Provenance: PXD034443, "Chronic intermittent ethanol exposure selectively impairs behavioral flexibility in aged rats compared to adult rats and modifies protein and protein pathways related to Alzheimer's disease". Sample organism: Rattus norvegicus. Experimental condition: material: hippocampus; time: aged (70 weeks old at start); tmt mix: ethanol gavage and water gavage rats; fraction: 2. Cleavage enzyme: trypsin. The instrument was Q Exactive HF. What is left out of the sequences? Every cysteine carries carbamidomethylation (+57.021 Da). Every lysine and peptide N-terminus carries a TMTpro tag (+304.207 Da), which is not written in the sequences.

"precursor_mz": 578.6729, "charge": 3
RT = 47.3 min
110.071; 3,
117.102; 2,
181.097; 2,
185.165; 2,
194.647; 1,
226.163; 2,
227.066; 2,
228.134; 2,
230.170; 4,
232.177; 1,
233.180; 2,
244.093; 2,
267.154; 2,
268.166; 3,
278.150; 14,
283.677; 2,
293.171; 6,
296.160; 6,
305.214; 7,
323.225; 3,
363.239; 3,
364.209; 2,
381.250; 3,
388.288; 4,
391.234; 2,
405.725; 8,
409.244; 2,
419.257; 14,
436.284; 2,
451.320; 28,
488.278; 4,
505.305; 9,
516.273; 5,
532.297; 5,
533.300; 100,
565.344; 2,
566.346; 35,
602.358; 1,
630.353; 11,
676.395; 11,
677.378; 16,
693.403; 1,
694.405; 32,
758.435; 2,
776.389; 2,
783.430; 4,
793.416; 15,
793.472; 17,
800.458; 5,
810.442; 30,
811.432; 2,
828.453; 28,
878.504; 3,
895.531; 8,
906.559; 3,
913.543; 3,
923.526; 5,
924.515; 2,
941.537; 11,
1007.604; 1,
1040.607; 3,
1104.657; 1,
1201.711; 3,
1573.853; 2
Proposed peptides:
  NNPPTIVQDK, probability 99%
Modifications: only the fixed ones | Monoisotopic mass: 1732.9969 Da | Mass error: -0.0 ppm | Protein's organism: Rattus norvegicus
Labelled peaks: 451.320 (y1); 226.163 (y1 2+); 566.346 (y2); 283.677 (y2 2+); 694.405 (y3); 793.472 (y4); 906.559 (y5); 1007.604 (y6); 1104.657 (y7); 1201.711 (y8); 419.257 (b1); 533.300 (b2); 630.353 (b3); 828.453 (b5); 941.537 (b6); 1040.607 (b7); 676.395 (y3-H2O); 677.378 (y3-NH3); 516.273 (b2-NH3); 810.442 (b5-H2O); 811.432 (b5-NH3); 923.526 (b6-H2O); 924.515 (b6-NH3); 505.305 (a2); 602.358 (a3); 800.458 (a5); 913.543 (a6); 228.134 (internal-VQ); 244.093 (internal-QD); 278.150 (internal-PPT-H2O); 296.160 (internal-PPT); 409.244 (internal-PPTI); 305.214 (intact tag)